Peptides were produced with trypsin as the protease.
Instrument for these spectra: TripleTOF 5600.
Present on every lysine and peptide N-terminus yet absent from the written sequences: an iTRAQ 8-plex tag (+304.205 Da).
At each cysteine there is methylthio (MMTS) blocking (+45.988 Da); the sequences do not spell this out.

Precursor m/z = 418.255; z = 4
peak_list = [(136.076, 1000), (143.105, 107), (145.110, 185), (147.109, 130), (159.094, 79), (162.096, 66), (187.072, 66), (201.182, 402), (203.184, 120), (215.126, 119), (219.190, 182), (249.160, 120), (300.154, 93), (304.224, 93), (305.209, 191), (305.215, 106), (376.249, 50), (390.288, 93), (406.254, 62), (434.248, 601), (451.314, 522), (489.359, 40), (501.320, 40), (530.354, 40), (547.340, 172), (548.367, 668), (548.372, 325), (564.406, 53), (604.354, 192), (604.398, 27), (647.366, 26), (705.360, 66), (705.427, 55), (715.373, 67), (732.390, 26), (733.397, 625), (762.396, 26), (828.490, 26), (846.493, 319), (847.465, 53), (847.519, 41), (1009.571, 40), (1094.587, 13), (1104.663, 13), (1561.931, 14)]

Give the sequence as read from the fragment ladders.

The precursor m/z of 418.255 at charge 4+ translates to a neutral mass of 1668.991 Da.

Take a proton (1.007) as the start and read the b series from the N-terminus:
b1 434.248: +433.241 = E with the terminal +304.21
b2 547.340: +113.092 = L/I
b3 604.354: +57.014 = G
b4 733.397: +129.043 = E
b5 846.493: +113.096 = L/I
b6 1009.571: +163.078 = Y
Last b -> MH+ - H2O (whole peptide): 642.42 = unidentified residues

So far the sequence reads ELGELY(642.42 Da), with masses in place of the unread parts. Each L may be isoleucine.

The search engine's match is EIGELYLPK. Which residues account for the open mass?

642.42 = LPK[iTRAQ8plex] (calculated 642.437)
The whole peptide comes to 1668.991 Da, against 1668.991 measured.

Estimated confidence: 0.99
Annotated peaks:
136.076 imm(Y)
187.072 GE internal
300.154 IGE internal
305.209 tag ion
406.254 a1
434.248 b1
451.314 y1
547.340 b2
548.372 y2
604.354 b3
733.397 b4
828.490 b5-H2O
846.493 b5
1009.571 b6